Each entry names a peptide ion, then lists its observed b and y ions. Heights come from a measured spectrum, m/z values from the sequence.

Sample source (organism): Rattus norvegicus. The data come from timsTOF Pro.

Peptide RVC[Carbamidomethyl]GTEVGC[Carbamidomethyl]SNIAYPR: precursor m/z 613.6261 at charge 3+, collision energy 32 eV
1333.599: 30 <b12>
1220.515: 18 <b11>
1106.472: 20 <b10>
1037.483: 12 <y9>
1019.440: 8 <b9>
980.462: 24 <y8>
859.409: 49 <b8>
820.431: 28 <y7>
802.388: 25 <b7>
733.399: 36 <y6>
703.319: 56 <b6>
667.303: 40 <b12++>
619.356: 42 <y5>
574.277: 29 <b5>
553.740: 33 <b10++>
506.272: 100 <y4>
435.235: 24 <y3>
430.208: 55 <b8++>
416.207: 36 <b3>
352.163: 40 <b6++>
272.172: 31 <y2>

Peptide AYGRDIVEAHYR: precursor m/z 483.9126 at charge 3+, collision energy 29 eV
1002.500: 15 <y8>
975.489: 26 <b9>
904.452: 31 <b8>
887.473: 26 <y7>
775.410: 30 <b7>
774.389: 34 <y6>
689.847: 100 <y11++>
676.341: 31 <b6>
675.321: 90 <y5>
608.315: 60 <y10++>
563.257: 46 <b5>
556.778: 30 <b10++>
546.278: 93 <y4>
475.241: 50 <y3>
388.208: 87 <b7++>
387.698: 77 <y6++>
338.182: 67 <y2>
235.108: 44 <b2>

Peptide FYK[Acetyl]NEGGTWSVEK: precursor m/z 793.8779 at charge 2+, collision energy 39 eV
1440.643: 26 <b12>
1311.600: 15 <b11>
1276.617: 23 <y11>
1125.500: 8 <b9>
1106.511: 66 <y10>
992.468: 59 <y9>
939.421: 26 <b8>
863.426: 70 <y8>
806.404: 23 <y7>
781.352: 34 <b6>
749.383: 32 <y6>
724.330: 88 <b5>
648.335: 49 <y5>
595.287: 51 <b4>
481.245: 100 <b3>
462.256: 60 <y4>
375.224: 52 <y3>
311.139: 48 <b2>
276.155: 39 <y2>

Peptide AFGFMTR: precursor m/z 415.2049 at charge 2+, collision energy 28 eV
758.365: 6 <y6>
611.297: 100 <y5>
554.276: 31 <y4>
407.207: 20 <y3>
276.167: 13 <y2>

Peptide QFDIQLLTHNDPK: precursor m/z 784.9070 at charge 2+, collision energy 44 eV
1440.748: 48 <y12>
1065.569: 51 <y9>
959.520: 26 <b8>
937.510: 40 <y8>
824.426: 39 <y7>
745.388: 62 <b6>
711.342: 38 <y6>
610.294: 60 <y5>
504.245: 59 <b4>
391.161: 48 <b3>
276.134: 67 <b2>
244.166: 100 <y2>

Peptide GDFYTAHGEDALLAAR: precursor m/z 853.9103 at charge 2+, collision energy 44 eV
1052.548: 79 <y10>
915.489: 11 <y9>
858.468: 58 <y8>
729.425: 30 <y7>
655.272: 70 <b6>
584.235: 55 <b5>
483.187: 100 <b4>

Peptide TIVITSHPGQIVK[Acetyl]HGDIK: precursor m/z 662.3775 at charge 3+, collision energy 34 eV
1370.754: 4 <y12>
1233.695: 10 <y11>
1136.642: 2 <y10>
1079.621: 8 <y9>
1034.563: 7 <b10>
951.562: 6 <y8>
942.539: 10 <y17++>
885.997: 100 <y16++>
863.468: 22 <b16++>
849.483: 6 <b8>
838.478: 9 <y7>
836.462: 54 <y15++>
779.920: 60 <y14++>
752.430: 19 <b7>
739.410: 10 <y6>
729.397: 12 <y13++>
685.881: 19 <y12++>
623.861: 15 <b12++>
617.351: 10 <y11++>
569.304: 2 <y5>
517.785: 9 <b10++>
432.245: 10 <y4>
427.292: 9 <b4>
314.207: 17 <b3>
260.197: 18 <y2>
215.139: 19 <b2>

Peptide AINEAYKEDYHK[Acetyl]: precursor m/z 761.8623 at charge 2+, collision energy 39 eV
1338.596: 31 <y10>
1334.601: 8 <b11>
1224.553: 41 <y9>
1197.542: 37 <b10>
1095.510: 63 <y8>
1034.479: 40 <b9>
1024.473: 52 <y7>
919.452: 46 <b8>
861.410: 69 <y6>
733.315: 73 <y5>
604.273: 39 <y4>
499.251: 39 <b5>
489.246: 59 <y3>
428.214: 47 <b4>
326.182: 56 <y2>
299.171: 100 <b3>

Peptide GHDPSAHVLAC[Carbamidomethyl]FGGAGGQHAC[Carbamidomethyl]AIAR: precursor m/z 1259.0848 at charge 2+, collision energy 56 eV
914.448: 48 <b9>
801.364: 100 <b8>
798.404: 84 <y7>
702.295: 76 <b7>
590.308: 55 <y5>

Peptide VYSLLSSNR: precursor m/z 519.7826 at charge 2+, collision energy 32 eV
939.489: 42 <y8>
776.426: 29 <y7>
689.394: 100 <y6>
576.310: 57 <y5>
463.226: 85 <y4>